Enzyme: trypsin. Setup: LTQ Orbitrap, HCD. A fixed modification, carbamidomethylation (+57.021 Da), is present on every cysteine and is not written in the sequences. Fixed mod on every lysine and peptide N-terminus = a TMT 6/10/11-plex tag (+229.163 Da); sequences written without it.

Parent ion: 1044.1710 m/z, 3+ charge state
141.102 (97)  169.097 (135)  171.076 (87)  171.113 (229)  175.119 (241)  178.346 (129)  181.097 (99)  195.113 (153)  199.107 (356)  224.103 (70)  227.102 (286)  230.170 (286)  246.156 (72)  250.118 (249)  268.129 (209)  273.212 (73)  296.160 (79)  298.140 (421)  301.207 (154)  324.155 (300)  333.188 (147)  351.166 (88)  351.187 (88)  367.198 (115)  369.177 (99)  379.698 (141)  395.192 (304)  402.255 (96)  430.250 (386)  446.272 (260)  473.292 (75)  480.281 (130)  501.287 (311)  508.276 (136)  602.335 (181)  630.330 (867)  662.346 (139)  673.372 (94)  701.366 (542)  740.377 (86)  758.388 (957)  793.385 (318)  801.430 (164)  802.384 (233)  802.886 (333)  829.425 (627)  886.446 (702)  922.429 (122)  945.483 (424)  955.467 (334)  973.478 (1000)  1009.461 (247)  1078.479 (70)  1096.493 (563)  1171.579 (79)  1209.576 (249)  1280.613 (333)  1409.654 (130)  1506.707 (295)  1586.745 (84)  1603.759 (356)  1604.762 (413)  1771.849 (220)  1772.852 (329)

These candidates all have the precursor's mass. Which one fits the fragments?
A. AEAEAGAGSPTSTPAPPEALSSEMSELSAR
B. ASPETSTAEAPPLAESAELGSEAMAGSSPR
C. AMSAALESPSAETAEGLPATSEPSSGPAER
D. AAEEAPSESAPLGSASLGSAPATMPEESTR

A, AEAEAGAGSPTSTPAPPEALSSEMSELSAR. Matched b and y ions: 26 for A, 2 for B, 2 for C and 7 for D.

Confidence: 99%
Explained peaks: 973.478: b9, 758.388: b6, 630.330: b4, 886.446: b8, 829.425: b7, 1096.493: y10, 701.366: b5, 945.483: a9, 298.140: int(PEA), 1604.762: y15 isotope, 430.250: b2, 199.107: int(PT), 1603.759: y15, 955.467: b9-H2O, 802.886: y15²⁺ isotope, 1280.613: y12, 1772.852: y17 isotope, 793.385: y7, 501.287: b3, 395.192: int(APPE), 324.155: int(PPE), 1506.707: y14, 230.170: intact tag, 227.102: int(PE), 446.272: y4, 1209.576: y11, 1009.461: y9, 175.119: y1, 802.384: y15²⁺, 171.113: int(PT-CO), 1771.849: y17, 602.335: a4, 801.430: a7, 301.207: b1, 195.113: int(PP), 333.188: y3, 662.346: y6, 508.276: int(PPEAL), 169.097: int(PA), 1409.654: y13, 922.429: y8, 367.198: int(TPAP), 181.097: int(PT-H2O), 141.102: int(PA-CO), 402.255: a2, 673.372: a5, 740.377: b6-H2O, 1586.745: y15-NH3, 1171.579: b11, 473.292: a3, 273.212: a1, 246.156: y2, 1078.479: y10-H2O